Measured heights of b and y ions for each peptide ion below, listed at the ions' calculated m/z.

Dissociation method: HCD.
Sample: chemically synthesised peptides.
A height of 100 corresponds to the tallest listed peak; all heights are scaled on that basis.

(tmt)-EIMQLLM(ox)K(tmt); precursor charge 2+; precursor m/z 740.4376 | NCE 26
359.2128 : 100 "b1", 376.2757 : 79 "y1", 472.2969 : 84 "b2", 523.3112 : 51 "y2", 561.3348 : 4 "y7^2", 603.3373 : 67 "b3",
636.3952 : 60 "y3", 749.4792 : 42 "y4", 844.4800 : 84 "b5", 877.5378 : 39 "y5", 957.5640 : 66 "b6", 1008.5783 : 56 "y6",
1104.5995 : 35 "b7", 1121.6624 : 42 "y7"

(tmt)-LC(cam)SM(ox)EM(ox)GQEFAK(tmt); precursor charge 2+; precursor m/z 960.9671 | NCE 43
343.2543 : 100 "b1", 376.2757 : 79 "y1", 447.3128 : 48 "y2", 503.2849 : 41 "b2", 590.3170 : 35 "b3", 594.3813 : 39 "y3",
723.4238 : 19 "y4", 737.3524 : 4 "b4", 851.4824 : 5 "y5", 866.3950 : 2 "b5", 908.5039 : 14 "y6"

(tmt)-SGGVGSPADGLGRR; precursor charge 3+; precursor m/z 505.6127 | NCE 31
175.1190 : 7 "y1", 251.1664 : 1 "y4^2", 279.6772 : 100 "y5^2", 317.2022 : 1 "b1", 337.1906 : 34 "y6^2", 388.2415 : 2 "y3",
421.2356 : 12 "y8^2", 431.2452 : 4 "b3", 464.7516 : 2 "y9^2", 493.2623 : 2 "y10^2", 530.3136 : 6 "b4", 558.3470 : 5 "y5",
587.3350 : 12 "b5", 599.8180 : 2 "y13^2", 670.8596 : 7 "b13^2", 673.3740 : 8 "y6", 674.3671 : 28 "b6", 744.4111 : 2 "y7",
841.4639 : 2 "y8", 842.4570 : 10 "b8", 957.4839 : 36 "b9"

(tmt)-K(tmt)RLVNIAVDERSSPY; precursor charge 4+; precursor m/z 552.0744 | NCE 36
182.0812 : 4 "y1", 248.5146 : 3 "b2^3", 279.1339 : 60 "y2", 286.2093 : 1 "b3^3", 294.2177 : 1 "b1^2", 319.2321 : 3 "b4^3",
357.2464 : 70 "b5^3", 366.1660 : 3 "y3", 372.2682 : 5 "b2^2", 394.9411 : 52 "b6^3", 418.6201 : 79 "b7^3", 428.8103 : 2 "b3^2",
451.6429 : 6 "b8^3", 489.9852 : 30 "b9^3", 532.9995 : 3 "b10^3", 535.3660 : 100 "b5^2", 585.0331 : 14 "b11^3", 591.9080 : 47 "b6^2",
609.2991 : 6 "y5", 614.0438 : 10 "b12^3", 627.4265 : 50 "b7^2", 643.0545 : 51 "b13^3", 676.9608 : 6 "b8^2", 734.4742 : 37 "b9^2",
738.3417 : 34 "y6", 798.9955 : 3 "b10^2", 853.3687 : 34 "y7", 952.4371 : 21 "y8", 1023.4742 : 9 "y9"